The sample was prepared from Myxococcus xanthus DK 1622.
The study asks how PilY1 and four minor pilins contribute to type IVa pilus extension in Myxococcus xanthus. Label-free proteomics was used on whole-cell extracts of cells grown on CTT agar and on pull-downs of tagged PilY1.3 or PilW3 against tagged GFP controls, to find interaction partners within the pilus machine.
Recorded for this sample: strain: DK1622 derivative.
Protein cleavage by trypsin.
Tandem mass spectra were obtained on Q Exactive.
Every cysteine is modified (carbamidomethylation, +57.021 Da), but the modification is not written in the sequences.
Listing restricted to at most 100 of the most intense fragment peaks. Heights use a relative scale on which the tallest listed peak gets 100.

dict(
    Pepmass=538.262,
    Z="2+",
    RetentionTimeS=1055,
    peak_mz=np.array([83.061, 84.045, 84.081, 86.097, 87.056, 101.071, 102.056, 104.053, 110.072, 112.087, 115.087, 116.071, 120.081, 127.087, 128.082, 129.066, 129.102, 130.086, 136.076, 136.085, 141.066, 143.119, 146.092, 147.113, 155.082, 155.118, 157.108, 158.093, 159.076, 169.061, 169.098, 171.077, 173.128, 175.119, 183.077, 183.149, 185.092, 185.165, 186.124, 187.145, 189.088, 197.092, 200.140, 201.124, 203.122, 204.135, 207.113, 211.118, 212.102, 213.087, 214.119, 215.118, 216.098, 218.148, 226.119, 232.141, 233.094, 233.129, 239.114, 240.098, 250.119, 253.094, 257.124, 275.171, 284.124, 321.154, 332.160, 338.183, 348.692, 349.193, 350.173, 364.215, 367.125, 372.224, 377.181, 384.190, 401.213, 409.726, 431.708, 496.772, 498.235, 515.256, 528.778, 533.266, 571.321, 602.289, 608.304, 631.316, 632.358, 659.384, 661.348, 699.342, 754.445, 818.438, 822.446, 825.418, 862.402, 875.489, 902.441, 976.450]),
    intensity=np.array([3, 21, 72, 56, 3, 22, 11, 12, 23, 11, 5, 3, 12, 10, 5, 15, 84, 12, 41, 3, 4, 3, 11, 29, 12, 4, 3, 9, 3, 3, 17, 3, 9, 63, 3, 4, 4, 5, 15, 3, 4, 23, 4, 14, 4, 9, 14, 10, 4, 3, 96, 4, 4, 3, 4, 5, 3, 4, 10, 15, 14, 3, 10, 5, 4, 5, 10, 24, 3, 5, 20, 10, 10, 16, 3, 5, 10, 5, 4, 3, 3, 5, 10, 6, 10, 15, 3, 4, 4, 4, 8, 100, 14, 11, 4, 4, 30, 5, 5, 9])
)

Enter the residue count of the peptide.
The peptide is 9 residues long.

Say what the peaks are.
y1 +R at 175.119 | y3 +PE at 401.213 | y4 +N at 515.256 | y5 +S at 602.289 | y6 +P at 699.342 | y6++ at 350.173 | y7 +Y at 862.402 | y7++ at 431.708 | y8 +N at 976.450 | b2 +VN at 214.119 | b3 +Y at 377.181 | y1-H2O at 157.108 | y1-NH3 at 158.093 | y3-NH3 at 384.190 | y4-NH3 at 498.235 | b2-NH3 at 197.092 | a2 at 186.124 | imm(E-H2O) at 84.045 | imm(N) at 87.056 | imm(E) at 102.056 | imm(R-NH3) at 112.087 | imm(Y) at 136.076

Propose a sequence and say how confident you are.
VNYPSNPER (99%)

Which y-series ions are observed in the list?
y1, y3, y4, y5, y6, y7 and y8.

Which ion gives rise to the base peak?
The annotation at m/z 699.342 is y6, which stands for the last 6 residues (PSNPER), charge 1+.

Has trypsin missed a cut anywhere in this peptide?
No missed sites.